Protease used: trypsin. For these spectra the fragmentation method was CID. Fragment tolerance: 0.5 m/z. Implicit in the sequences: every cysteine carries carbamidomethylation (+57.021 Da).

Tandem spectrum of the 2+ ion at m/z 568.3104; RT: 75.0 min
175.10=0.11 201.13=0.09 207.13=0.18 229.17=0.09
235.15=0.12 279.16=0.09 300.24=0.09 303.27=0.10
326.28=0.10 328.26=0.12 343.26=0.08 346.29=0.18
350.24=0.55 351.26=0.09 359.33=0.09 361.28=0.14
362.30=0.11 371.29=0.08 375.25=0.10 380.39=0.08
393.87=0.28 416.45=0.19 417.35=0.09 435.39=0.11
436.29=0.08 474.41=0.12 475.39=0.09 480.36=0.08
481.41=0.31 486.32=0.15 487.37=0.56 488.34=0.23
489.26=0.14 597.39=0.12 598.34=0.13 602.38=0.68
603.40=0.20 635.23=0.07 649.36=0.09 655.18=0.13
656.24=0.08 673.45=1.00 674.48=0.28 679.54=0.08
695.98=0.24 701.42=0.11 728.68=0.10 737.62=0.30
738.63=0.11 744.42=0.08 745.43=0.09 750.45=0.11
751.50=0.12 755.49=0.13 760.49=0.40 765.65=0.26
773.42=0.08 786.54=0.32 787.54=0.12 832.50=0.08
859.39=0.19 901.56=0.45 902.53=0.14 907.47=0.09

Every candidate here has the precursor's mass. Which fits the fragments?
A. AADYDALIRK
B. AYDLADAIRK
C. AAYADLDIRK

B. Count the b and y ions that match: 3 for A, 11 for B and 3 for C.

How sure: high
Identified fragments: 303.27 (y2+); 416.45 (y3+); 487.37 (y4+); 602.38 (y5+); 673.45 (y6+); 786.54 (y7+); 393.87 (y7++); 901.56 (y8+); 235.15 (b2+); 350.24 (b3+); 649.36 (b6+); 207.13 (a2+); 351.26 (b3+ isotope); 488.34 (y4+ isotope); 603.40 (y5+ isotope); 674.48 (y6+ isotope); 787.54 (y7+ isotope); 902.53 (y8+ isotope)